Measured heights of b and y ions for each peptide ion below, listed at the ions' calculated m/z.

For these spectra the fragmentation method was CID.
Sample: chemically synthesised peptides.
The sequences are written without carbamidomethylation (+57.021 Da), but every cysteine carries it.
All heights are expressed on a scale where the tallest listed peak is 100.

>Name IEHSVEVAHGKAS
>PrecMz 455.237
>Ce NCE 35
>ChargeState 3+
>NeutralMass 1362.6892
| m/z | Intensity % | Annotation |
| --- | --- | --- |
| 153.095 | 1 | y3^2 |
| 177.087 | 1 | y2 |
| 181.605 | 1 | y4^2 |
| 190.600 | 1 | b3^2 |
| 234.116 | 1 | b4^2 |
| 243.134 | 9 | b2 |
| 250.135 | 11 | y5^2 |
| 283.650 | 1 | b5^2 |
| 285.653 | 4 | y6^2 |
| 305.182 | 1 | y3 |
| 348.172 | 1 | b6^2 |
| 362.203 | 11 | y4 |
| 380.193 | 8 | b3 |
| 397.706 | 1 | b7^2 |
| 399.709 | 3 | y8^2 |
| 433.224 | 1 | b8^2 |
| 449.243 | 1 | y9^2 |
| 467.225 | 1 | b4 |
| 499.262 | 15 | y5 |
| 501.754 | 5 | b9^2 |
| 530.265 | 1 | b10^2 |
| 561.289 | 100 | y11^2 |
| 566.293 | 1 | b5 |
| 570.299 | 5 | y6 |
| 594.312 | 2 | b11^2 |
| 625.810 | 7 | y12^2 |
| 629.831 | 6 | b12^2 |
| 669.368 | 2 | y7 |
| 695.336 | 5 | b6 |
| 794.404 | 3 | b7 |
| 798.410 | 2 | y8 |
| 865.441 | 3 | b8 |
| 897.479 | 2 | y9 |
| 984.511 | 2 | y10 |
| 1002.500 | 1 | b9 |
| 1059.522 | 1 | b10 |

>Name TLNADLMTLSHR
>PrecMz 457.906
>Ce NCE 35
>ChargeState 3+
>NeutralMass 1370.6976
| m/z | Intensity % | Annotation |
| --- | --- | --- |
| 156.593 | 1 | y2^2 |
| 175.119 | 5 | y1 |
| 200.109 | 1 | y3^2 |
| 215.139 | 100 | b2 |
| 256.651 | 4 | y4^2 |
| 307.174 | 6 | y5^2 |
| 312.178 | 5 | y2 |
| 329.182 | 6 | b3 |
| 372.695 | 2 | y6^2 |
| 399.210 | 23 | y3 |
| 400.219 | 8 | b4 |
| 429.237 | 18 | y7^2 |
| 486.750 | 18 | y8^2 |
| 512.294 | 10 | y4 |
| 515.246 | 4 | b5 |
| 522.269 | 48 | y9^2 |
| 599.300 | 1 | b11^2 |
| 613.342 | 17 | y5 |
| 628.330 | 6 | b6 |
| 635.832 | 58 | y11^2 |
| 744.382 | 7 | y6 |
| 759.371 | 3 | b7 |
| 857.466 | 3 | y7 |
| 860.418 | 2 | b8 |
| 972.493 | 2 | y8 |
| 973.502 | 1 | b9 |

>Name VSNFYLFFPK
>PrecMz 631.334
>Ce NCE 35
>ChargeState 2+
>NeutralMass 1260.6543
| m/z | Intensity % | Annotation |
| --- | --- | --- |
| 187.108 | 5 | b2 |
| 244.166 | 25 | y2 |
| 301.151 | 8 | b3 |
| 326.197 | 1 | y5^2 |
| 391.234 | 31 | y3 |
| 448.219 | 31 | b4 |
| 481.263 | 4 | y7^2 |
| 538.284 | 83 | y8^2 |
| 538.302 | 83 | y4 |
| 611.282 | 24 | b5 |
| 651.386 | 28 | y5 |
| 724.366 | 15 | b6 |
| 814.450 | 100 | y6 |
| 871.435 | 13 | b7 |
| 961.518 | 39 | y7 |
| 1018.503 | 42 | b8 |
| 1075.561 | 52 | y8 |
| 1115.556 | 3 | b9 |
| 1162.593 | 16 | y9 |

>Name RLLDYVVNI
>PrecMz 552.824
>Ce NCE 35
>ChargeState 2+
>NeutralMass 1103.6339
| m/z | Intensity % | Annotation |
| --- | --- | --- |
| 246.145 | 41 | y2 |
| 249.655 | 1 | b4^2 |
| 270.192 | 1 | b2 |
| 331.187 | 1 | b5^2 |
| 345.213 | 19 | y3 |
| 380.721 | 5 | b6^2 |
| 383.277 | 2 | b3 |
| 430.255 | 31 | b7^2 |
| 444.282 | 5 | y4 |
| 487.277 | 30 | b8^2 |
| 498.303 | 3 | b4 |
| 607.345 | 2 | y5 |
| 661.367 | 10 | b5 |
| 722.372 | 1 | y6 |
| 760.435 | 63 | b6 |
| 835.456 | 1 | y7 |
| 859.504 | 100 | b7 |
| 973.547 | 19 | b8 |

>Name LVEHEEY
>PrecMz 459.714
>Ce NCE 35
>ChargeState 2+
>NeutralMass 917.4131
| m/z | Intensity % | Annotation |
| --- | --- | --- |
| 182.081 | 41 | y1 |
| 213.160 | 27 | b2 |
| 240.134 | 1 | b4^2 |
| 289.116 | 1 | y4^2 |
| 304.656 | 1 | b5^2 |
| 311.124 | 2 | y2 |
| 342.202 | 2 | b3 |
| 353.638 | 1 | y5^2 |
| 369.177 | 10 | b6^2 |
| 403.172 | 5 | y6^2 |
| 440.166 | 2 | y3 |
| 479.261 | 3 | b4 |
| 577.225 | 5 | y4 |
| 608.304 | 7 | b5 |
| 706.268 | 98 | y5 |
| 737.346 | 100 | b6 |
| 805.336 | 12 | y6 |